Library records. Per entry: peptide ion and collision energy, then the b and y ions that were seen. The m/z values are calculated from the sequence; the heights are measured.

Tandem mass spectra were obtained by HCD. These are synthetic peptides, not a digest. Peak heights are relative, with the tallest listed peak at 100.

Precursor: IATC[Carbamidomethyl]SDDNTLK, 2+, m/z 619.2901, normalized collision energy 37
[147.113,26] (y1);[185.128,75] (b2);[260.197,18] (y2);[286.176,9] (b3);[361.245,16] (y3);[475.287,31] (y4);[476.706,16] (y8++);[527.229,2] (y9++);
[590.314,28] (y5);[705.341,45] (y6);[792.373,100] (y7);[952.404,42] (y8);[1053.452,35] (y9);[1124.489,22] (y10)

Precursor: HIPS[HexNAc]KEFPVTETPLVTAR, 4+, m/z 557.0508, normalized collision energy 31
[175.119,2] (y1);[246.156,1] (y2);[251.150,85] (b2);[256.141,2] (b5+++);[328.708,11] (y6++);[347.204,7] (y3);[379.232,2] (y7++);[446.272,10] (y4);
[559.356,5] (y5);[592.338,17] (y11++);[656.409,44] (y6);[665.872,6] (y12++);[684.361,7] (b17+++);[757.457,14] (y7);[794.441,5] (y14++);[886.499,100] (y8);
[987.547,23] (y9);[1086.615,4] (y10);[1183.668,30] (y11);[1330.737,5] (y12)

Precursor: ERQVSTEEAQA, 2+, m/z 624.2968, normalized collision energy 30
[218.114,37] (y2);[286.151,5] (b2);[289.151,11] (y3);[351.182,2] (b6++);[414.210,6] (b3);[415.704,12] (b7++);[418.193,2] (y4);[480.225,40] (b8++);
[513.278,41] (b4);[515.744,13] (b9++);[547.236,1] (y5);[579.773,2] (b10++);[600.310,23] (b5);[701.358,26] (b6);[735.316,1] (y7);[830.400,62] (b7);
[959.443,100] (b8);[1030.480,79] (b9);[1158.539,1] (b10)

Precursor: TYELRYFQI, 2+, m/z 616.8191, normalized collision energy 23
[132.102,14] (y1);[260.160,23] (y2);[265.118,55] (b2);[394.161,19] (b3);[407.229,5] (y3);[487.243,7] (b7++);[507.245,3] (b4);[551.272,44] (b8++);
[566.295,3] (y8++);[570.292,3] (y4);[663.346,16] (b5);[726.393,16] (y5);[826.409,15] (b6);[839.477,26] (y6);[968.520,100] (y7);[973.478,61] (b7);
[1101.536,31] (b8);[1131.583,4] (y8)

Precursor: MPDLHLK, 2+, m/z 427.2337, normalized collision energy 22
[147.113,3] (y1);[229.101,3] (b2);[260.197,3] (y2);[313.187,2] (y5++);[344.127,1] (b3);[361.713,75] (y6++);[397.256,2] (y3);[510.340,6] (y4);
[594.270,2] (b5);[625.367,17] (y5);[707.354,3] (b6);[722.420,100] (y6)

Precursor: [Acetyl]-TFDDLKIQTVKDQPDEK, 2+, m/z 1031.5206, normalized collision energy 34
[147.113,8] (y1);[276.155,46] (y2);[291.134,9] (b2);[391.182,13] (y3);[406.161,24] (b3);[488.235,100] (y4);[521.188,88] (b4);[594.299,1] (y10++);
[616.294,24] (y5);[634.272,23] (b5);[650.841,4] (y11++);[714.888,12] (y12++);[723.877,4] (b12++);[731.321,26] (y6);[762.367,2] (b6);[771.430,10] (y13++);
[787.907,2] (b13++);[828.944,4] (y14++);[859.416,28] (y7);[875.451,28] (b7);[886.457,2] (y15++);[893.947,4] (b15++);[958.484,14] (y8);[959.991,2] (y16++);
[1003.509,7] (b8);[1059.532,21] (y9);[1104.557,2] (b9);[1187.590,18] (y10);[1203.626,3] (b10);[1300.674,26] (y11);[1331.721,1] (b11);[1428.769,11] (y12);
[1446.747,7] (b12);[1541.853,1] (y13);[1574.806,5] (b13)

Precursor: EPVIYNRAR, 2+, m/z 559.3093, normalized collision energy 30
[175.119,10] (y1);[227.103,2] (b2);[246.156,3] (y2);[326.171,2] (b3);[340.185,1] (y5++);[396.727,3] (y6++);[446.262,3] (y7++);[494.788,100] (y8++);
[516.300,2] (y4);[679.363,7] (y5);[792.448,5] (y6);[872.462,2] (b7);[891.516,3] (y7);[943.500,3] (b8)

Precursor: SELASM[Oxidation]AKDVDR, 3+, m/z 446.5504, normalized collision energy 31
[175.119,32] (y1);[217.082,81] (b2);[290.146,5] (y2);[316.672,3] (y5++);[330.166,7] (b3);[352.190,5] (y6++);[389.214,22] (y3);[425.708,20] (y7++);
[469.224,83] (y8++);[504.241,30] (y4);[504.743,100] (y9++);[561.285,91] (y10++);[625.806,3] (y11++);[632.336,25] (y5);[703.373,37] (y6);[850.409,5] (y7);
[937.441,10] (y8);[1008.478,3] (y9)

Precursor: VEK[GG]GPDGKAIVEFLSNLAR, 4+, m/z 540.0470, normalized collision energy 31
[175.119,4] (y1);[229.118,11] (b2);[246.156,10] (y2);[280.661,4] (y5++);[337.203,4] (y6++);[359.240,11] (y3);[410.737,1] (y7++);[446.574,2] (b12+++);
[471.256,9] (b3);[473.283,25] (y4);[498.759,3] (b9++);[528.278,3] (b4);[555.301,12] (b10++);[560.315,100] (y5);[604.835,10] (b11++);[638.011,1] (b17+++);
[669.357,43] (b12++);[673.399,19] (y6);[740.357,3] (b6);[742.891,32] (b13++);[799.433,3] (b14++);[820.468,6] (y7);[925.474,1] (b8);[949.510,1] (y8);
[996.511,3] (b9);[1109.595,6] (b10);[1208.663,1] (b11);[1337.706,1] (b12)

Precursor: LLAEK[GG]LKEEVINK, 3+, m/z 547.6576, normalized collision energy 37
[147.113,37] (y1);[227.175,41] (b2);[261.156,100] (y2);[298.213,2] (b3);[374.240,32] (y3);[473.308,15] (y4);[486.790,1] (y8++);[602.351,11] (y5);
[607.859,24] (y9++);[669.393,10] (b5);[672.380,14] (y10++);[707.899,72] (y11++);[731.393,22] (y6);[764.441,20] (y12++);[782.477,2] (b6);[859.488,33] (y7);
[972.572,24] (y8);[1214.710,5] (y9);[1267.726,5] (b10)